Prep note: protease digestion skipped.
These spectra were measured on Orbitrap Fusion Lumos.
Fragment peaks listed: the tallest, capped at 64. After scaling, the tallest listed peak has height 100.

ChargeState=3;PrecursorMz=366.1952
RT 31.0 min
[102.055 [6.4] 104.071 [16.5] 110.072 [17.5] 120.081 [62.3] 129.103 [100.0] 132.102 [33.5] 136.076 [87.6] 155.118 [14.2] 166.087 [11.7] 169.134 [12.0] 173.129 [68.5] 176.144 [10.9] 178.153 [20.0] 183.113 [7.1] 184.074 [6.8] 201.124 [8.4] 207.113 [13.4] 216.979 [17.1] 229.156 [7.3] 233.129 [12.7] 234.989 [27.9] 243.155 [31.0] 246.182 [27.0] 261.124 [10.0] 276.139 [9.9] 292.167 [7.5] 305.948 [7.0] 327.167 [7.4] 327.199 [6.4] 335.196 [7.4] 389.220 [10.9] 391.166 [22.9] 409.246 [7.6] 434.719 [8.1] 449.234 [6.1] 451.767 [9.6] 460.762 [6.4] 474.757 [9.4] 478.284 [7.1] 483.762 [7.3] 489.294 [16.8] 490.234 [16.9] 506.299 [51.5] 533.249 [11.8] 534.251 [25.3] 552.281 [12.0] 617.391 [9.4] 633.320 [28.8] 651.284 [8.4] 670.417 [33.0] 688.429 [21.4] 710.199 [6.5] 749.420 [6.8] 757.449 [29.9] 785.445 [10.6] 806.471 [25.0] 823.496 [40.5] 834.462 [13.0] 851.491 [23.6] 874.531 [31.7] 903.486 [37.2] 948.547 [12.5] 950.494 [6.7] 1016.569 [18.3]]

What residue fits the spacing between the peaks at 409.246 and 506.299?
The distance between the peaks is 97.053, which fits the residue mass of proline (P), 97.053.

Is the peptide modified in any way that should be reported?
Yes. What should be reported: oxidation on M3.

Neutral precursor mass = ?
Subtract 1.00728 from the m/z and multiply the result by 3: 1095.564 Da.

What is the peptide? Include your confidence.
{"TVM[+15.9949]KDPYKV": "99%"}

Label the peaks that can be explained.
imm(Y) 136.076
a2 173.129
b2-H2O 183.113
b2 201.124
y2-NH3 229.156
y2 246.182
int(PYK) 389.220
int(M[+15.9949]KD) 391.166
y3 409.246
int(VM[+15.9949]KD) 490.234
y4 506.299
y6 749.420

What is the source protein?
Nucleolar GTP-binding protein 2 (GNL2, Q13823), residues 101 to 109.

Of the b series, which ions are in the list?
b2.